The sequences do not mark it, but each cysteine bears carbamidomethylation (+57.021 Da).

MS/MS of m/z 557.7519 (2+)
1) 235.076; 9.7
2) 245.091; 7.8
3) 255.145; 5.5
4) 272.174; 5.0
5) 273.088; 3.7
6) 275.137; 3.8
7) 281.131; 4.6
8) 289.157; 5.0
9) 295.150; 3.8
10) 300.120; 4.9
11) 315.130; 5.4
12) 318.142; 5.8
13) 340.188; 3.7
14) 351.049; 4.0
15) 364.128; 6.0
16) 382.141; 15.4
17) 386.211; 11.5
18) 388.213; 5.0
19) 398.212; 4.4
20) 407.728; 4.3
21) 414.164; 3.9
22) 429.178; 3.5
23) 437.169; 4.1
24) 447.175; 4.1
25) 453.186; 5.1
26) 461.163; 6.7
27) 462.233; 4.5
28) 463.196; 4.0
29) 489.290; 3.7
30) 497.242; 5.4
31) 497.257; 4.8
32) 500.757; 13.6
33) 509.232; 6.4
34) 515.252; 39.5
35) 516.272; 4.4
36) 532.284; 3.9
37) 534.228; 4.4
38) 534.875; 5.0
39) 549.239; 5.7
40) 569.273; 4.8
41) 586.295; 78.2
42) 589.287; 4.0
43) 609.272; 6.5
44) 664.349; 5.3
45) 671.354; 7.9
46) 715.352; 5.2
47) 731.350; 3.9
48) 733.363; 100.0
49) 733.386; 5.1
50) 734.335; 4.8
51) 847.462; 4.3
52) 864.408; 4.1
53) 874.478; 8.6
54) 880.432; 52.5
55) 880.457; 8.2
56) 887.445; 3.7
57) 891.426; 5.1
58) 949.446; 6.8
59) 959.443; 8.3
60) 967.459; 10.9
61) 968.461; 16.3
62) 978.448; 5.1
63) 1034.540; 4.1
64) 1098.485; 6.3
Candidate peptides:
1. M(+15.99)SFFAENPR (99%)
Modified residues: oxidation on M1
Cleavages seen: 7 of 8
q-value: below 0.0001
From protein: Phosphatidate cytidylyltransferase, mitochondrial (tam41, O74339)
Taxon: Schizosaccharomyces pombe
Precursor neutral mass: 1113.489 Da
Order not shown by the fragments: P8-R9
Ion assignments:
272.17	y2
386.21	y3
515.25	y4
586.30	y5
733.36	y6
880.43	y7
967.46	y8
235.08	b2
382.14	b3
255.15	y2-NH3
497.24	y4-H2O
569.27	y5-NH3
715.35	y6-H2O
949.45	y8-H2O
364.13	b3-H2O
549.24	prec-NH3^2+
315.13	int(AEN)

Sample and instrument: The origin of the sample is Schizosaccharomyces pombe 927. Recorded for this sample: material: mitochondria; extract: anti-cMyc immunoprecipitate. Digest: trypsin. The peptides were measured on timsTOF Pro.